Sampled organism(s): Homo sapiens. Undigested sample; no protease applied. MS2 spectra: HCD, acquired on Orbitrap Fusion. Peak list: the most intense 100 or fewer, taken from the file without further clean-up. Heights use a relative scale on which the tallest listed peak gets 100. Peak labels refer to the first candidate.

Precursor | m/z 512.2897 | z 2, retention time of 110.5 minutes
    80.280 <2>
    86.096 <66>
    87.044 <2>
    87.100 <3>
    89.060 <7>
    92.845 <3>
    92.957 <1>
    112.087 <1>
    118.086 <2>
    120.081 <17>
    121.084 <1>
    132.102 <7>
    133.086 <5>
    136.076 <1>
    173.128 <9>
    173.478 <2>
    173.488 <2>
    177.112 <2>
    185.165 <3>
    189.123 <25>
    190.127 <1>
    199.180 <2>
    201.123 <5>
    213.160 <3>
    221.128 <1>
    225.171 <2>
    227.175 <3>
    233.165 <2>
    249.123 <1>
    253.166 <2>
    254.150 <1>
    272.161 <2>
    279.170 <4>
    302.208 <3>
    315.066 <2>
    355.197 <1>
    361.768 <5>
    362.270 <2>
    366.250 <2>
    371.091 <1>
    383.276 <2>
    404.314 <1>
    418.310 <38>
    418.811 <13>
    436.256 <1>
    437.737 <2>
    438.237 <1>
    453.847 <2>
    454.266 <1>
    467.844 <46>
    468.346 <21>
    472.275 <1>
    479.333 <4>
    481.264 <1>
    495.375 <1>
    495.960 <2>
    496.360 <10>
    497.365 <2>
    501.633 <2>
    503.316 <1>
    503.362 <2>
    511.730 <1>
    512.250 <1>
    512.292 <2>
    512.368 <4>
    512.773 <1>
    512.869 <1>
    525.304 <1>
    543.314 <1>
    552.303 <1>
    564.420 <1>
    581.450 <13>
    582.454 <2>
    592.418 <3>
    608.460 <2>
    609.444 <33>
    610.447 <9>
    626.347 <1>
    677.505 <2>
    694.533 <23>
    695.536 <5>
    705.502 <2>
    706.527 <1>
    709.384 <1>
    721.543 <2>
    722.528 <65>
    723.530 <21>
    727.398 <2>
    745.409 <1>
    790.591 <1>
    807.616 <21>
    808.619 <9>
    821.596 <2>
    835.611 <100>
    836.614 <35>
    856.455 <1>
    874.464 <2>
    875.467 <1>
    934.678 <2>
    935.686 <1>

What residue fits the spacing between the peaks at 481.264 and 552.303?
The gap is 71.039, which matches alanine (A), residue mass 71.037.

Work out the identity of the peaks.
132.102 y1 +L, 279.170 y2 +F, 481.264 y4 +TT, 552.303 y5 +A, 201.123 b2 +SL, 272.161 b3 +A, 472.275 b5 +SL, 543.314 b6 +A, 745.409 b8 +TT, 254.150 b3-H2O, 454.266 b5-H2O, 525.304 b6-H2O, 626.347 b7-H2O, 727.398 b8-H2O, 874.464 b9-H2O, 173.128 a2, 512.292 prec^2, 86.096 immonium L/I, 120.081 immonium F, 87.100 immonium L/I isotope, 121.084 immonium F isotope, 875.467 b9-H2O isotope

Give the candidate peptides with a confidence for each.
SLASLATTFL
Reliability: high

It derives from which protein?
Mitochondrial nucleoid-associated protein 1 (MTNAP1, Q9BSJ5), residues 375 to 384.

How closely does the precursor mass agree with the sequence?
Calculation gives m/z 512.2897, hence an error of 0.0 ppm.

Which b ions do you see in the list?
b2, b3, b5, b6 and b8.